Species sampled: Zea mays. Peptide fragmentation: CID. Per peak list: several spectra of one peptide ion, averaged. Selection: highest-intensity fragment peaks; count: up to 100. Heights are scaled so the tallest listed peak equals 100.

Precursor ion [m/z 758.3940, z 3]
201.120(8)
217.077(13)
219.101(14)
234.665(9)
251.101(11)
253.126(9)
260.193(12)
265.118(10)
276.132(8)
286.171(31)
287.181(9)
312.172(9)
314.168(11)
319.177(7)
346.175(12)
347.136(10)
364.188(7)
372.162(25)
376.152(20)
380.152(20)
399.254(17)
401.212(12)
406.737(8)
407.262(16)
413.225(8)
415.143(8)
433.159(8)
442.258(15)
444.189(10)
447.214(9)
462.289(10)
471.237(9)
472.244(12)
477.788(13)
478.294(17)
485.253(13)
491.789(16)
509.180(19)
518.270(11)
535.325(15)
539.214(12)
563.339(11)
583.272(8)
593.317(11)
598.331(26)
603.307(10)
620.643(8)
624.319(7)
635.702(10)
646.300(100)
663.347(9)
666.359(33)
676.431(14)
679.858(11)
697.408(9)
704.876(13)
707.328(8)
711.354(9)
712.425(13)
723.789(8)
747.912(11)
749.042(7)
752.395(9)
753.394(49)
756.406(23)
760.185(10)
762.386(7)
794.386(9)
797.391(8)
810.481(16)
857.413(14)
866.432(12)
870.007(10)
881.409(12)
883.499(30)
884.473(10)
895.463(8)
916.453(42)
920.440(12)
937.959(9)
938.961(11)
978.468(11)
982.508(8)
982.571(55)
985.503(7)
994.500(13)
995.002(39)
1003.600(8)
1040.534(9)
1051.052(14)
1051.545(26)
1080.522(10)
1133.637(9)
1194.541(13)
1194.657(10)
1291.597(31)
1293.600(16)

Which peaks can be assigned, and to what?
260.193 [y2] | 286.171 [b3] | 347.136 [int SMQ] | 372.162 [int YHA] | 376.152 [int PDY] | 399.254 [b4] | 406.737 [b7²⁺] | 407.262 [y3] | 442.258 [b8²⁺] | 471.237 [int YHAV] | 485.253 [int LYHA] | 491.789 [b9²⁺] | 535.325 [y4] | 539.214 [int PDYY] | 646.300 [y10²⁺] | 666.359 [y5] | 752.395 [precursor-H2O³⁺] | 753.394 [y6] | 881.409 [y14²⁺] | 883.499 [b8] | 916.453 [y7] | 937.959 [y15²⁺] | 982.571 [b9] | 985.503 [y16-H2O²⁺] | 994.500 [y16²⁺] | 1051.052 [y17²⁺] | 1051.545 [y17²⁺+i] | 1194.541 [y9] | 1194.657 [b11] | 1291.597 [y10]

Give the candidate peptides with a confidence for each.
TAILLYHAVPDYYSMQFLK 99%